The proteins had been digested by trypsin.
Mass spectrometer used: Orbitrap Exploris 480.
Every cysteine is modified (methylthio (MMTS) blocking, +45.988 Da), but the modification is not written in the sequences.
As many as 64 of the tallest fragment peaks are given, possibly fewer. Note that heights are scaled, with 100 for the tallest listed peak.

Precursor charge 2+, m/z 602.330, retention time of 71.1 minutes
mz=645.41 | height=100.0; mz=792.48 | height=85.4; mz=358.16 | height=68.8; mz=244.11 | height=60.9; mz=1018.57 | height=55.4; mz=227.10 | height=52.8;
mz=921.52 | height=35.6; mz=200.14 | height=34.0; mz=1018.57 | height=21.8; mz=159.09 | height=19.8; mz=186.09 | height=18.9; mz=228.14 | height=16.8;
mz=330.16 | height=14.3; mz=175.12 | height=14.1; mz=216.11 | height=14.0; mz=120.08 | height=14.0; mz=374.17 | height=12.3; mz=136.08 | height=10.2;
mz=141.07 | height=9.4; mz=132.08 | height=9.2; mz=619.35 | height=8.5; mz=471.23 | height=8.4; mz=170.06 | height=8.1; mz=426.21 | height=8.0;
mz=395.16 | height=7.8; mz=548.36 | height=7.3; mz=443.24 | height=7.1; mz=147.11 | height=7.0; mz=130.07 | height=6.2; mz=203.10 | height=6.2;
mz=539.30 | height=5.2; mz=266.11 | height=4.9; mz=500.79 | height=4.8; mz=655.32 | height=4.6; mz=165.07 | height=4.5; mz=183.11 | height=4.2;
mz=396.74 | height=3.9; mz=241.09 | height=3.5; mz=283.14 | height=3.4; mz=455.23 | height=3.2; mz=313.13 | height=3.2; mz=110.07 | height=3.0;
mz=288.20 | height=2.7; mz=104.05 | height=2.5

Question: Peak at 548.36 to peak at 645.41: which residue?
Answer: Spacing 97.05 -> proline (P), residue mass 97.05.

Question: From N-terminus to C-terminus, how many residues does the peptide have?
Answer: Its length is 10 residues.

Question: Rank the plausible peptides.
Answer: ANPEFPFLIR
Conf.: 99%
Close rivals: none close

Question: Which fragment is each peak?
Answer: F immonium 120.08, y_1 175.12, b_2 186.09, int(PE) 227.10, b_3-NH3 266.11, b_3 283.14, y_2 288.20, int(PEF) 374.17, b_4-NH3 395.16, y_6 2+ 396.74, y_8-H2O 2+ 500.79, y_4 548.36, y_5 645.41, y_6 792.48, y_7 921.52, y_8 1018.57

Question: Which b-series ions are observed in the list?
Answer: b2 and b3.

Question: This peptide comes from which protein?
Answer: NADH dehydrogenase [ubiquinone] 1 alpha subcomplex subunit 2 (EOD39_18672, A0A444V0A8, Acipenser ruthenus), residues 48 to 57 (other genes whose proteins hold it: 1).